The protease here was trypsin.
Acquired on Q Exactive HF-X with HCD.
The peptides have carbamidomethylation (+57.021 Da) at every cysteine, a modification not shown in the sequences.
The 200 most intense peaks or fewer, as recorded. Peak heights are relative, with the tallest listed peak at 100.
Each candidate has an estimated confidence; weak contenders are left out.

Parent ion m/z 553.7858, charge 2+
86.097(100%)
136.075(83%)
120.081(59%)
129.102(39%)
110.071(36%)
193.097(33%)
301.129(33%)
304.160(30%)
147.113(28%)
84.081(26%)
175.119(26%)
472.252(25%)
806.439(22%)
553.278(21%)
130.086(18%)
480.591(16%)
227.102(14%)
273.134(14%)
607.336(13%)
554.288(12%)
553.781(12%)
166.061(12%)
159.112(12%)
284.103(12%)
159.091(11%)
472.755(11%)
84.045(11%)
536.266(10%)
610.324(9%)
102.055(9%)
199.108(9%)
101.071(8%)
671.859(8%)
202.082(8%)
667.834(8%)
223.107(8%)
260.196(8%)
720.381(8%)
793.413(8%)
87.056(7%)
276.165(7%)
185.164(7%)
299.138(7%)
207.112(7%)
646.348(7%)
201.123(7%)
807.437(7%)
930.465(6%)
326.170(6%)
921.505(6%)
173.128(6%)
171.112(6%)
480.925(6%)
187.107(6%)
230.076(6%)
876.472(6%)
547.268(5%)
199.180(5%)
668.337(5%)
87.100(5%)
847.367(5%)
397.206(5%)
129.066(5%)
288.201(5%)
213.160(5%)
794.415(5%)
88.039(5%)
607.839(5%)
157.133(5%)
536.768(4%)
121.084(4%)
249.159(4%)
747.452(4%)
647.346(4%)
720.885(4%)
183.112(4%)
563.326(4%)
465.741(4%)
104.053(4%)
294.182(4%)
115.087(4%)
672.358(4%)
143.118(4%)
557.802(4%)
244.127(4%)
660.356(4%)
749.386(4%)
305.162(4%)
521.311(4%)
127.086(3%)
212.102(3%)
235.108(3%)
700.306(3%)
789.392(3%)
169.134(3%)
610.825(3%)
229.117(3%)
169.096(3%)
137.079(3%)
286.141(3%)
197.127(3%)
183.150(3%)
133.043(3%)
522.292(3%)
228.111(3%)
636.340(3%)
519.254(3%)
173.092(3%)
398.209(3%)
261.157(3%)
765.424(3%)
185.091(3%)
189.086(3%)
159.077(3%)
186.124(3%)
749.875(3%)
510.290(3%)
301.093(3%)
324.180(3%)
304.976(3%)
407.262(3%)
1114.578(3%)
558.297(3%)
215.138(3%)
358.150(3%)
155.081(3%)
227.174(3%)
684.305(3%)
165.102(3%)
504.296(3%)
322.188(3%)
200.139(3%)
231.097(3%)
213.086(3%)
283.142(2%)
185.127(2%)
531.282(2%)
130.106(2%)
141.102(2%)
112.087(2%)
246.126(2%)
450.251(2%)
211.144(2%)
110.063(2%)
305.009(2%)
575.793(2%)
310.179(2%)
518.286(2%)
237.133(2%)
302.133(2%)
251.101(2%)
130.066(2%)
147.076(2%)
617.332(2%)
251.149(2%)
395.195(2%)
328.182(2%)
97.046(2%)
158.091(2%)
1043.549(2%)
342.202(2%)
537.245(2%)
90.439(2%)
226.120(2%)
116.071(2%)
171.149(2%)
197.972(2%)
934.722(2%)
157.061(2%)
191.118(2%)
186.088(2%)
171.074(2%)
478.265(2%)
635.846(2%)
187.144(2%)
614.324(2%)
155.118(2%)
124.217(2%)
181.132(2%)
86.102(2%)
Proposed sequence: YHGIDNFLK
Certainty: high
PTMs: none
Molecular formula: C52H75N13O14
Calculated monoisotopic mass: 1105.5556 Da
Precursor error: +1.3 ppm
Bond coverage: 8 of 8
Observed mass: 1105.557 Da
Cleavage: one end was not made by the enzyme
Peak labels: Imm-K-NH3 = 84.081 | Imm-L/I = 86.097 | Imm-N = 87.056 | Imm-L/I+i = 87.100 | Imm-D = 88.039 | Imm-H = 110.071 | Imm-F = 120.081 | Imm-F+i = 121.084 | y1-H2O = 129.102 | y1-NH3 = 130.086 | y1-H2O+i = 130.106 | Imm-Y = 136.075 | Imm-Y+i = 137.079 | int(GI-CO) = 143.118 | y1 = 147.113 | int(GI) = 171.112 | int(ID-CO) = 201.123 | int(DN-CO) = 202.082 | int(ID) = 229.117 | int(DN) = 230.076 | y2 = 260.196 | y4²⁺ = 261.157 | a2 = 273.134 | int(GID) = 286.141 | b2 = 301.129 | b2+i = 302.133 | b3 = 358.150 | y3 = 407.262 | y8²⁺ = 472.252 | y8²⁺+i = 472.755 | y4 = 521.311 | parent²⁺ = 553.781 | parent²⁺+i = 554.288 | y5 = 636.340 | b6 = 700.306 | y7 = 806.439 | y7+i = 807.437 | b7 = 847.367